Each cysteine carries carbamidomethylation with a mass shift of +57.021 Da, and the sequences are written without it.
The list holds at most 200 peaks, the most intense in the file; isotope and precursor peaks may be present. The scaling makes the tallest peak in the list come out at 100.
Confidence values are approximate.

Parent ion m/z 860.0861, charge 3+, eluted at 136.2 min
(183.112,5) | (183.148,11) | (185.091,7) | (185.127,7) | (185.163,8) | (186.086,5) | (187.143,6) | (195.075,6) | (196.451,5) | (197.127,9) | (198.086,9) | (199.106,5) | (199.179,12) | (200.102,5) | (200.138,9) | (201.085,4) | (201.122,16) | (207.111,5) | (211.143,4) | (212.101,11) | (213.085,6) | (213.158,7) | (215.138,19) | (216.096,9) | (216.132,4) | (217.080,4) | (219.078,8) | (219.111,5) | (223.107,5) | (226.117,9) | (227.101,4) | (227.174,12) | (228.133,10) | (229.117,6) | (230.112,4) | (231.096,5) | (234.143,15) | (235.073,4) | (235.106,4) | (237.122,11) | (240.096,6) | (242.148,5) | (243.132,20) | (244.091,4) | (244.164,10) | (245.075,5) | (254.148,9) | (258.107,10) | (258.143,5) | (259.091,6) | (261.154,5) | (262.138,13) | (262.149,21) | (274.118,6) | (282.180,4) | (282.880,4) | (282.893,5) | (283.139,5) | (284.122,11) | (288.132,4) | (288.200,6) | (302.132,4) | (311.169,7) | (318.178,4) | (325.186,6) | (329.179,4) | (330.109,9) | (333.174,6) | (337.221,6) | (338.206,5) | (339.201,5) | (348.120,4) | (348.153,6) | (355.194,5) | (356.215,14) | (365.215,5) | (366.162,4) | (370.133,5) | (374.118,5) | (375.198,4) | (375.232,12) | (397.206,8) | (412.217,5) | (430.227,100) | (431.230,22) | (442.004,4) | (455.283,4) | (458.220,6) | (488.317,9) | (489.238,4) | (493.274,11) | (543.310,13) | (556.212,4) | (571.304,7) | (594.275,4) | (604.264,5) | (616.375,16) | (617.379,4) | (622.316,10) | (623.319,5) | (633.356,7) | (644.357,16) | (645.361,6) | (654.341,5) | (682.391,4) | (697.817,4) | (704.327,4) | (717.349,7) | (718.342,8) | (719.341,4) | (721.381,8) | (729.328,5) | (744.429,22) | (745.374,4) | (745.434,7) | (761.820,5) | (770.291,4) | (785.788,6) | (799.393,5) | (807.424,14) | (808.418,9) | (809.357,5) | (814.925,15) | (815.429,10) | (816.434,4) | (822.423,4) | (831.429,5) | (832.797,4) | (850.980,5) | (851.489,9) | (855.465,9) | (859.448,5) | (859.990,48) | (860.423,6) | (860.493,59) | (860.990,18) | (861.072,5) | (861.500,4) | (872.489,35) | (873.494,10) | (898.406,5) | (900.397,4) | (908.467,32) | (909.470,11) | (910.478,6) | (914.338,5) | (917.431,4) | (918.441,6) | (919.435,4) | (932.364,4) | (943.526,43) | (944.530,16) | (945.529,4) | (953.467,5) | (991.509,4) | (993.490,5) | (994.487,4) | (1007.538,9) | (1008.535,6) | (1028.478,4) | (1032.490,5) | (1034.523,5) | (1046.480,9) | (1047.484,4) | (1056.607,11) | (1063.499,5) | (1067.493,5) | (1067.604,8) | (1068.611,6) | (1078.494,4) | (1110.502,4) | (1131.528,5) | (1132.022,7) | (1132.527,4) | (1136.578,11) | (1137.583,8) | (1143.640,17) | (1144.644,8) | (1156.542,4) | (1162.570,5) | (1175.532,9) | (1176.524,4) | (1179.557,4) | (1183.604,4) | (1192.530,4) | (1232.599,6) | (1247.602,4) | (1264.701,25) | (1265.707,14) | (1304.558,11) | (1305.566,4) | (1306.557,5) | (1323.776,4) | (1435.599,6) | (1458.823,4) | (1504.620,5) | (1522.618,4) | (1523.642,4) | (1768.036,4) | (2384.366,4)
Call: AKEEITNMEEEMSLAQQQLLSR (confidence 99%)
Modified residues: none
Formula: C106H180N30O40S2
Calculated monoisotopic mass: 2577.2415 Da
Precursor mass error: -1.9 ppm
Share of listed intensity explained: 29%
Bonds covered: 16 of 21
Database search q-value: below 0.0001
From protein: Pre-mRNA-splicing factor ATP-dependent RNA helicase PRP16 (DHX38, A0A671XNM7)
Position in protein: 1199-1220
Observed mass: 2577.236 Da
Identified fragments:
  430.227 a4
  943.526 y8
  872.489 y7
  744.429 y6
  431.230 a4 M+1
  262.149 y2
  1143.640 y10
  944.530 y8 M+1
  616.375 y5
  543.310 a5
  375.232 y3
  1056.607 y9
  1304.558 b11
  873.494 y7 M+1
  200.138 b2
  488.317 y4
  330.109 int(EMS-H2O)
  1046.480 b9
  855.465 y7-NH3
  1144.644 y10 M+1
  745.434 y6 M+1
  311.169 b3-H2O
  571.304 b5
  458.220 b4
  1435.599 b12
  761.820 b13++
  654.341 b6-H2O
  1504.620 b13-H2O
  809.357 b14-H2O++
  183.112 b2-NH3
  1047.484 b9 M+1
  348.120 int(EMS)
  329.179 b3
  1522.618 b13
  945.529 y8 M+2
  917.431 b8
  1305.566 b11 M+1
  617.379 y5 M+1

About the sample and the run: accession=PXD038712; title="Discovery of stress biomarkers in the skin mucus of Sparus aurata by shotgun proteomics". Organism: Sparus aurata. Experimental condition: material: skin mucus; treatment: hypoxia. Protein cleavage by trypsin. The peptides were measured on Q Exactive.